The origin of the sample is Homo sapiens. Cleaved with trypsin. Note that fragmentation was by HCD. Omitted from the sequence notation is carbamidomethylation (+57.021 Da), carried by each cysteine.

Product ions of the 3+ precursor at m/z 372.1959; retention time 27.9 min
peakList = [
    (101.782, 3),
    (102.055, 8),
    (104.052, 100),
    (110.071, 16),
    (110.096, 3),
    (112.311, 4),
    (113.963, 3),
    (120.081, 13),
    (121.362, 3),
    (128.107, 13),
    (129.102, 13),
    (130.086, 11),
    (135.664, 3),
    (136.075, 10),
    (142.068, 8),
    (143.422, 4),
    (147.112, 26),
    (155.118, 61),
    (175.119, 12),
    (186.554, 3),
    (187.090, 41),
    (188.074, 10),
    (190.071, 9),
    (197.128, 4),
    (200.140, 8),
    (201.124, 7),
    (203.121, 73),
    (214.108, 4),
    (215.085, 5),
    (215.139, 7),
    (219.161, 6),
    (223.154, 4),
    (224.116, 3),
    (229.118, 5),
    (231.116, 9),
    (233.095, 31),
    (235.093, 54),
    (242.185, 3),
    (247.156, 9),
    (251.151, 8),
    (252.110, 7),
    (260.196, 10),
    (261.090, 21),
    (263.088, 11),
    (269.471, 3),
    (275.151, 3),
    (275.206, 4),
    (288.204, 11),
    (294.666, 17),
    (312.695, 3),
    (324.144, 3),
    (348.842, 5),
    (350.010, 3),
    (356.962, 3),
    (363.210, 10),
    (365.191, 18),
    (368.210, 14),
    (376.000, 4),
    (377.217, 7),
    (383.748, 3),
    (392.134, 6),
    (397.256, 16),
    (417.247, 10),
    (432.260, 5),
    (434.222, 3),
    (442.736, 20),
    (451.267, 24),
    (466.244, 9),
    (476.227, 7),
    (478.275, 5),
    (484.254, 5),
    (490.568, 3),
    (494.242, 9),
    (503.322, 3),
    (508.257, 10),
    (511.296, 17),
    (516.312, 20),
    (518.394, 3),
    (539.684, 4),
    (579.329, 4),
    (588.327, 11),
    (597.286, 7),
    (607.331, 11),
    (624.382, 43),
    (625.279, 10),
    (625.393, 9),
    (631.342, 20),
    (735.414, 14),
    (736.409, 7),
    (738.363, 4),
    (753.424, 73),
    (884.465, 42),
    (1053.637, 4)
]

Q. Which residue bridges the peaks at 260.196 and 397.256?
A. Observed difference: 137.060. Matching residue: histidine (H). Residue mass: 137.059.

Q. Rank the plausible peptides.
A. VMMELNHLK
ID confidence: 99%

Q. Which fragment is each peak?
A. 102.06 [immonium E], 104.05 [immonium M], 110.07 [immonium H], 129.10 [y1-18], 130.09 [y1-17], 147.11 [y1], 203.12 [a2], 223.15 [internal HL-28], 224.12 [internal NH-28], 231.12 [b2], 233.10 [internal ME-28], 235.09 [internal MM-28], 242.19 [y2-18], 251.15 [internal HL], 252.11 [internal NH], 260.20 [y2], 261.09 [internal ME], 263.09 [internal MM], 312.70 [y5^2], 365.19 [internal LNH], 368.21 [y6-18^2], 377.22 [y6^2], 397.26 [y3], 434.22 [y7-17^2], 442.74 [y7^2], 476.23 [b8-17^2], 478.28 [internal LNHL], 508.26 [y8^2], 511.30 [y4], 624.38 [y5], 735.41 [y6-18], 753.42 [y6], 884.47 [y7]

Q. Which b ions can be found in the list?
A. b2.